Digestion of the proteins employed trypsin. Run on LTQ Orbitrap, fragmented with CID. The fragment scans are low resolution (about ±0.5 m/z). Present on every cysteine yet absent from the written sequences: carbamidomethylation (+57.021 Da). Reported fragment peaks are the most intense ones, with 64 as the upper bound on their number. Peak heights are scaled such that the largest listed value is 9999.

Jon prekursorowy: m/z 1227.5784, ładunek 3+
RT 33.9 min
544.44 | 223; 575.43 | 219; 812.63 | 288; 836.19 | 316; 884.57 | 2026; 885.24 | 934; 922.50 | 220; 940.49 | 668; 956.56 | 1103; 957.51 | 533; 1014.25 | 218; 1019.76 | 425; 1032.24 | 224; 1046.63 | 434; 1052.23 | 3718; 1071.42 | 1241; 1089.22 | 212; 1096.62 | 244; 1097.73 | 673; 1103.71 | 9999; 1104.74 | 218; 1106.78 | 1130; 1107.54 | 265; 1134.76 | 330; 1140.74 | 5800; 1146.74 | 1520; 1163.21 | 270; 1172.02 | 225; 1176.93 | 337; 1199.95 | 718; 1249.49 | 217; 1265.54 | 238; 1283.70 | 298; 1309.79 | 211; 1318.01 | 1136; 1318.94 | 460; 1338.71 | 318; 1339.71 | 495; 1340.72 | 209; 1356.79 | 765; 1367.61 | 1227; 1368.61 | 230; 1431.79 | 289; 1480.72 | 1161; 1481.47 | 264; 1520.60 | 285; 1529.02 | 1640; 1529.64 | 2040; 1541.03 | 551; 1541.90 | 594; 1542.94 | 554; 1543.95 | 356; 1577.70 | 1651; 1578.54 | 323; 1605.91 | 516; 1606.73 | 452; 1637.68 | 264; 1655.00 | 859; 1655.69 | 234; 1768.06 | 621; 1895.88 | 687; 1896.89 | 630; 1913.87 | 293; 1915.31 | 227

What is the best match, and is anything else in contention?
EDEPGPPPEVHVWWEEPKWQGSQPWEQALGR (prob. 99%)

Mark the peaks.
544.44: y5+; 836.19: y14++; 884.57: y15++; 956.56: y8+; 1052.23: y26+++; 1103.71: y28+++; 1106.78: y18++; 1163.21: b19++; 1199.95: y19++; 1249.49: y20++; 1283.70: b12+; 1318.01: y21++; 1338.71: y12-H2O+; 1339.71: y12-NH3+; 1340.72: y12-NH3+ isotope; 1356.79: y12+; 1367.61: y22++; 1431.79: y23++; 1480.72: y24++; 1529.02: y25++; 1577.70: y26++; 1605.91: y27++; 1655.69: b14+; 1768.06: y15+; 1913.87: b16+

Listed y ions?
y5, y8, y12, y14, y15, y18, y19, y20, y21, y22, y23, y24, y25, y26, y27 and y28.

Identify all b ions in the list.
b12, b14, b16 and b19.

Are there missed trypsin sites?
Missed sites: 1, after K18.